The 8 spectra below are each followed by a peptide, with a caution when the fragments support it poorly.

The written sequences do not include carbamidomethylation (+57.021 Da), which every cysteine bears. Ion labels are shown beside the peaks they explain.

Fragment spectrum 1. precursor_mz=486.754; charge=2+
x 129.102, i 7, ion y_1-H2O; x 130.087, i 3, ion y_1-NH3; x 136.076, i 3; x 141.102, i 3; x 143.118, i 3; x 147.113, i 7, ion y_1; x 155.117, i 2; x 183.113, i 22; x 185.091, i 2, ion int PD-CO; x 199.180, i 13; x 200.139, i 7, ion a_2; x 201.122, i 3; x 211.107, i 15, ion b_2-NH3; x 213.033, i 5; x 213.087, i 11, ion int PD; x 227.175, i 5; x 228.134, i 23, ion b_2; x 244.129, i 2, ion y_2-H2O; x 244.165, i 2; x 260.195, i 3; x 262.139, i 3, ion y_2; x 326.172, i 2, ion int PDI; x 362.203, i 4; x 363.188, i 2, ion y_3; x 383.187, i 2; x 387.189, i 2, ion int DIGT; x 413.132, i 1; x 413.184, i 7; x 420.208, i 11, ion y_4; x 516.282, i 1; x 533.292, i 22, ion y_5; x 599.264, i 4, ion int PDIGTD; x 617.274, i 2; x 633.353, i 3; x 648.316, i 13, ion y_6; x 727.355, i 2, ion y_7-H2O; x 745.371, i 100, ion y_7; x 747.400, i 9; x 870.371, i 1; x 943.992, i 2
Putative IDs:
  LNPDIGTDK, possible
  LNPDLGTDK, possible
Leucine and isoleucine cannot be told apart here.

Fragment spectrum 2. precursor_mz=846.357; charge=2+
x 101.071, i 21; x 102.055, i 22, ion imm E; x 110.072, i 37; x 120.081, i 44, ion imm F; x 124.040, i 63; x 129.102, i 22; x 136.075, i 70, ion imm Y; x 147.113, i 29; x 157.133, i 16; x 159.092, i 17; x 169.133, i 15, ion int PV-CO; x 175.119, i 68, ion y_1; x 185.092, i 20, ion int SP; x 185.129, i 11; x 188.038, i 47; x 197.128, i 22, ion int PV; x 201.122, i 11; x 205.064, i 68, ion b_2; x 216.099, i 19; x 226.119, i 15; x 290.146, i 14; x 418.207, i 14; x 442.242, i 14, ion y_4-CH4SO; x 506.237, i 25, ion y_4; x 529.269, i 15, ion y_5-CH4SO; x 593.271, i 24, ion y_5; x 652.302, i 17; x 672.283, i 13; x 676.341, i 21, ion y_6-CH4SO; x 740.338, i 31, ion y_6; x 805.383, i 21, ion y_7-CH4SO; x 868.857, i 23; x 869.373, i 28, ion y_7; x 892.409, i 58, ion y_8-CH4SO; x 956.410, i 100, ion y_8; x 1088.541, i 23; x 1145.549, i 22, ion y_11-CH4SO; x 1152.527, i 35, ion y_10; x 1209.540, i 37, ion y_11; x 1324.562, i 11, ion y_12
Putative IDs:
  GM[Oxidation]YDGPVSEFSPM[Oxidation]SR, confident
Share of listed intensity explained: 65% | Stretches of unproven order: G1-M2, P6-V7, P12-S14

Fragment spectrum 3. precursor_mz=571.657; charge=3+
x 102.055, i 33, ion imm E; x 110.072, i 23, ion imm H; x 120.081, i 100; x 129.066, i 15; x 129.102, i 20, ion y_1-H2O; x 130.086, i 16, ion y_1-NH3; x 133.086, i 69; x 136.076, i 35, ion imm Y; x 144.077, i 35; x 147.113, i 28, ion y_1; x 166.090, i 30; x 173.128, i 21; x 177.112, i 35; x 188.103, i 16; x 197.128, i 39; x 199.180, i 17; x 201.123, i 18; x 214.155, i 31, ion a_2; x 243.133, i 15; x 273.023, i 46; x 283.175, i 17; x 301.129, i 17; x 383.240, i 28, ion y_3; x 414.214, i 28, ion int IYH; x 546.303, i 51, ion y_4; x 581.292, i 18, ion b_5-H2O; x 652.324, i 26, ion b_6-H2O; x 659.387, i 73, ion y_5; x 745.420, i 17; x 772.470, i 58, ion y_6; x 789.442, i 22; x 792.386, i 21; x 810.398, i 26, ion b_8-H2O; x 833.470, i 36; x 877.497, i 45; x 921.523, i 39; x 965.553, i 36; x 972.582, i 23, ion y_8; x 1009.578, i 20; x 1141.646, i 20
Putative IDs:
  QILEDAASLIIYHVK, probable
Share of listed intensity explained: 41% | Stretches of unproven order: Q1-A7, S8-L9, H13-V14

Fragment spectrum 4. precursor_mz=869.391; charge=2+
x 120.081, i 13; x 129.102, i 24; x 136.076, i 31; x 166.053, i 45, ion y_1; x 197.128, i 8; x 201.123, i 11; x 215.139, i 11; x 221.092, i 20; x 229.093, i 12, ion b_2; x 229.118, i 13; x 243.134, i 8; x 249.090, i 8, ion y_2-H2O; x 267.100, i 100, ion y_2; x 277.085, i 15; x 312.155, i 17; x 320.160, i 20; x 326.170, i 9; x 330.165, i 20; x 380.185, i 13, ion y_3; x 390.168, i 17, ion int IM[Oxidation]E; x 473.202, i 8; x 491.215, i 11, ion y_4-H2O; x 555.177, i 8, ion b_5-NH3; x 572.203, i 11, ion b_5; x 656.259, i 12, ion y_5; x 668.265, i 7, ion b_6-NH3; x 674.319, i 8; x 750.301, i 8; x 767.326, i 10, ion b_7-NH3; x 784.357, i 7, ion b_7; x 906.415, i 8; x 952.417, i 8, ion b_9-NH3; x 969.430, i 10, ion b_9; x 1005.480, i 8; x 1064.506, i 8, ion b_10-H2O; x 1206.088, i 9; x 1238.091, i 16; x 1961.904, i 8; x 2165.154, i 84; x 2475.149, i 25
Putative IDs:
  NNNNDIVNAIM[Oxidation]ELTM[Oxidation], confident
Share of listed intensity explained: 42% | Stretches of unproven order: N3-D5, I6-V7, N8-A9, M11-E12

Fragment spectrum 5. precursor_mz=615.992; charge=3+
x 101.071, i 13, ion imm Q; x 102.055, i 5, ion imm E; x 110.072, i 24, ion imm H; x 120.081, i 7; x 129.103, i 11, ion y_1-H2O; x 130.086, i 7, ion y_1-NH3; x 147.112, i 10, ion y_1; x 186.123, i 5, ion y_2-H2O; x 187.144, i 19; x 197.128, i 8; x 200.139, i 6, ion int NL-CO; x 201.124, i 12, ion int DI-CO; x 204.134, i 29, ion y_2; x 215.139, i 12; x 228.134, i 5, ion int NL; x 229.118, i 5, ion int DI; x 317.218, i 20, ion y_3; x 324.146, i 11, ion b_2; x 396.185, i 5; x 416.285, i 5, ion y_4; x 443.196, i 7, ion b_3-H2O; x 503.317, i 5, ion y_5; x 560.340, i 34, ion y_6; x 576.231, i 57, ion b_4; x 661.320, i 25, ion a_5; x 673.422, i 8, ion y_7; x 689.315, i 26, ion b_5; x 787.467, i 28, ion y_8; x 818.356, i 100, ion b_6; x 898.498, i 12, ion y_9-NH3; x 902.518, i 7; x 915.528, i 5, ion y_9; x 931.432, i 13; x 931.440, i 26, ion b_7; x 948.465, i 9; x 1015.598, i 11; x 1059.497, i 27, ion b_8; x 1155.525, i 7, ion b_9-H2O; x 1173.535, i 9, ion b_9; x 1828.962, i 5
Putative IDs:
  HWHDIELQNLGSVIGK, confident
Share of listed intensity explained: 85% | Stretches of unproven order: H1-W2, H3-D4

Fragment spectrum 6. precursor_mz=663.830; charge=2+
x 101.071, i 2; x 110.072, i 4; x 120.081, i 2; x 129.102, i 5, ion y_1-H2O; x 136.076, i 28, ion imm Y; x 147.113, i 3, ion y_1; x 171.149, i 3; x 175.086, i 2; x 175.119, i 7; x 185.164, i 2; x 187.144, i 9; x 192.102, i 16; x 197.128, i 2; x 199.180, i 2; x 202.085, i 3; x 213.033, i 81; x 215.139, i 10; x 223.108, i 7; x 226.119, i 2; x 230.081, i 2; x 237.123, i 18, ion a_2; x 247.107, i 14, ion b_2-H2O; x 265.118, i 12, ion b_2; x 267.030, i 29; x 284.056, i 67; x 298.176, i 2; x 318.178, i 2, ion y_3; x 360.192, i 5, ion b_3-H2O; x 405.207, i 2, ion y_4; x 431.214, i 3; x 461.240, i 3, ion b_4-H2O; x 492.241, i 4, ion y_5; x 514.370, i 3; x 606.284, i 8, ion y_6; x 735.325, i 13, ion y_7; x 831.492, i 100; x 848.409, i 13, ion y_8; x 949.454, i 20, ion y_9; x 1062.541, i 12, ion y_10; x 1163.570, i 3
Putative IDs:
  YTLTLENSSGNK, confident
Share of listed intensity explained: 31% | Stretches of unproven order: Y1-T2, G10-N11

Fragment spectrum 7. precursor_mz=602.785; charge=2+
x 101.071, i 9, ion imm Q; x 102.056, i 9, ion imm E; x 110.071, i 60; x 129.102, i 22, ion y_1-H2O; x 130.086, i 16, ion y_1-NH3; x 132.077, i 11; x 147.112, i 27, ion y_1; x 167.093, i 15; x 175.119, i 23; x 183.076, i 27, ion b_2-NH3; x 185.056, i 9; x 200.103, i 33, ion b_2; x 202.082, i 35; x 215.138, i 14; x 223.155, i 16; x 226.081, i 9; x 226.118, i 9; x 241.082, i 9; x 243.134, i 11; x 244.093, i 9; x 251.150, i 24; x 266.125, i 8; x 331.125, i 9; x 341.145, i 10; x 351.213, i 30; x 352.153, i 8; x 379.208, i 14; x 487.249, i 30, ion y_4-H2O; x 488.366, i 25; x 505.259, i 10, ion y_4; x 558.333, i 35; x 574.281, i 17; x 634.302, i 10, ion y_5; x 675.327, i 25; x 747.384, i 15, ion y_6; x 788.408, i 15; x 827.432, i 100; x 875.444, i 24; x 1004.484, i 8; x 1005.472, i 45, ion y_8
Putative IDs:
  AQEELEEQTK, probable
Share of listed intensity explained: 30% | Stretches of unproven order: A1-Q2, E7-T9

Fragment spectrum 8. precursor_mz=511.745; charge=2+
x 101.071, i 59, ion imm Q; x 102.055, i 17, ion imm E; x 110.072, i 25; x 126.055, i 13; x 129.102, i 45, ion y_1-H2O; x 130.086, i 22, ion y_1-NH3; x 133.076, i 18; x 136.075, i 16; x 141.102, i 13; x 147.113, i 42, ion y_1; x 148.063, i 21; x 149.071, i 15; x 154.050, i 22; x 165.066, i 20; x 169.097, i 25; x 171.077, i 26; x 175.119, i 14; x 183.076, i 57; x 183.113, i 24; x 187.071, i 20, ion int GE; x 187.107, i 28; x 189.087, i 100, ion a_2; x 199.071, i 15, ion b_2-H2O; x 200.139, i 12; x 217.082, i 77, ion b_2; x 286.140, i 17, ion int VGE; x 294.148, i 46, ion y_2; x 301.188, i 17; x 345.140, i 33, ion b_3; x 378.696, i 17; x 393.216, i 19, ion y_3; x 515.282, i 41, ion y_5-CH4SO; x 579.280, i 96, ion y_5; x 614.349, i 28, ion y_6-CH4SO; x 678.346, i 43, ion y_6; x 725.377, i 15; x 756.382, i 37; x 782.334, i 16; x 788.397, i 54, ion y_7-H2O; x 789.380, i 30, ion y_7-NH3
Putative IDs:
  SEQVGEVM[Oxidation]K, confident
Share of listed intensity explained: 64% | Stretches of unproven order: S1-E2, G5-E6

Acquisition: Source species: Danio rerio. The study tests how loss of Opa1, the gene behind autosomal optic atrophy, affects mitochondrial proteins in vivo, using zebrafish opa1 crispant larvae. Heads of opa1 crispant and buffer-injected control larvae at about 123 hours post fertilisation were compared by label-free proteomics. The proteins were cleaved with trypsin. Mass spectrometer used: Q Exactive. Where isotope peaks gave a fragment's charge, it was converted to its singly charged m/z.